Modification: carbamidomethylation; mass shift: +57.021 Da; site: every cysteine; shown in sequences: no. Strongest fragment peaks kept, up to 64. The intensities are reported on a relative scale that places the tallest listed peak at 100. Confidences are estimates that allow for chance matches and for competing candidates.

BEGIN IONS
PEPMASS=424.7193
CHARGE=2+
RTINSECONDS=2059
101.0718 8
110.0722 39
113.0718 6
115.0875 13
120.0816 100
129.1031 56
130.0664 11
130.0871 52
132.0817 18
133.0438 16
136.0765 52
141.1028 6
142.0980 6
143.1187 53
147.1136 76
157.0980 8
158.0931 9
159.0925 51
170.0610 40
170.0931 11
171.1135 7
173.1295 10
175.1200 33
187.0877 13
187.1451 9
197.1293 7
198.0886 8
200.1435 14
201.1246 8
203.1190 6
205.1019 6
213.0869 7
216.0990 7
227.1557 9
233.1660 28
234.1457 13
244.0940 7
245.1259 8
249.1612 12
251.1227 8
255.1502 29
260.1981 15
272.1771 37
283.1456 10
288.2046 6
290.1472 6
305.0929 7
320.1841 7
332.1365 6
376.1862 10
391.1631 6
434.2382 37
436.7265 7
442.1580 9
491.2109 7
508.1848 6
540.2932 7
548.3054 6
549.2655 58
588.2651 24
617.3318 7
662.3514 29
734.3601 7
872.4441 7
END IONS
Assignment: WIDTASR (firm, 98%)
PTMs: none | Theoretical neutral mass: 847.4188 Da | Cleavages seen: 4 of 6 | Source protein: Large ribosomal subunit protein uL3 (RPL3, Q59LS1) | Residues: 358-364
Peak assignments:
158.0931 → y1-NH3
159.0925 → imm W
175.1200 → y1
245.1259 → y2-NH3
272.1771 → a2
434.2382 → y4
549.2655 → y5
662.3514 → y6

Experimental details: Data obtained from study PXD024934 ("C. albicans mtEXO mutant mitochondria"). This one is from Candida albicans. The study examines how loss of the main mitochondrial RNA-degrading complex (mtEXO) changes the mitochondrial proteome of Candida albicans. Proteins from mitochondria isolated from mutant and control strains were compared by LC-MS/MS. Sample details: material: isolated mitochondria; extract: FASP trypsin digest. Protease used: trypsin. Acquisition: HCD on LTQ Orbitrap Elite.